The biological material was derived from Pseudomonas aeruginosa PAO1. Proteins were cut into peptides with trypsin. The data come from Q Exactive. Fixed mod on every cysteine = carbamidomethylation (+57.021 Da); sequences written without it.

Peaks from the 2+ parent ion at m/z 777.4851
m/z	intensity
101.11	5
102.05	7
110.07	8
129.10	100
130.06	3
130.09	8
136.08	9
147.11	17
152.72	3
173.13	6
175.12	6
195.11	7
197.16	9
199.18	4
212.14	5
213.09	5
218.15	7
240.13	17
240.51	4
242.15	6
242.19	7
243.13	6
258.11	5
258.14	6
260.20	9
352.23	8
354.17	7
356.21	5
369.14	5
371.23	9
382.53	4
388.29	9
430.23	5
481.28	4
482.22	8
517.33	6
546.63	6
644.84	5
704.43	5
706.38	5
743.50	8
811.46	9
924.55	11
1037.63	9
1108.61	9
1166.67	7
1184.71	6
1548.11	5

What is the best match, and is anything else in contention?
KLQEQLALLEKLK (99%)

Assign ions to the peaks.
129.10 = y1-H2O, 147.11 = y1, 924.55 = b8, 260.20 = y2, 388.29 = y3, 1037.63 = b9, 811.46 = b7, 743.50 = y6, 352.23 = b3-H2O, 130.09 = y1-NH3, 102.05 = E immonium, 242.19 = b2, 1166.67 = b10, 1184.71 = y10, 517.33 = y4, 704.43 = b12²⁺, 356.21 = internal-LLE, 101.11 = a1, 481.28 = b4-H2O

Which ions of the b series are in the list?
b2, b7, b8, b9, b10 and b12.

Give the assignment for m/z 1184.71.
m/z 1184.71 represents y10, namely the last 10 residues (EQLALLEKLK), charge 1+.

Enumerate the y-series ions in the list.
y1, y2, y3, y4, y6 and y10.